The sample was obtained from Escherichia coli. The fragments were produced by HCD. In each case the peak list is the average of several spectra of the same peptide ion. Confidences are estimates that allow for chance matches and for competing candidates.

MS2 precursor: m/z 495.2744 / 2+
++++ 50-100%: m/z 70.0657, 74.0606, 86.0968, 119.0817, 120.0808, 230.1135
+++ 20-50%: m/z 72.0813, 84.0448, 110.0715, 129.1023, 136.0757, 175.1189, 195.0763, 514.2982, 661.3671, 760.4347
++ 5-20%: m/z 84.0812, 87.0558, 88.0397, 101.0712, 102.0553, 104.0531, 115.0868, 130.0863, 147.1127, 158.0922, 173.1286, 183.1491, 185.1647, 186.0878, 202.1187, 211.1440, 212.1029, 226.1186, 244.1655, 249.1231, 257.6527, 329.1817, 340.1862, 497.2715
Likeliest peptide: TQVFPLER
Confidence in the match: 99%
Calculated monoisotopic mass: 988.5342 Da
Protein match: Deoxyguanosinetriphosphate triphosphohydrolase (dgt, P15723)
Fragment assignments: {"230.1135": "b2", "86.0968": "L/I immonium", "74.0606": "a1", "70.0657": "P immonium", "120.0808": "F immonium", "175.1189": "y1", "514.2982": "y4", "760.4347": "y6", "661.3671": "y5", "72.0813": "V immonium", "84.0448": "E-H2O immonium", "183.1491": "internal PL-CO", "497.2715": "y4-NH3", "329.1817": "b3", "101.0712": "Q immonium", "212.1029": "b2-H2O", "211.1440": "internal PL", "257.6527": "y4^2+", "158.0922": "y1-NH3", "102.0553": "E immonium", "202.1187": "a2", "340.1862": "internal PLE"}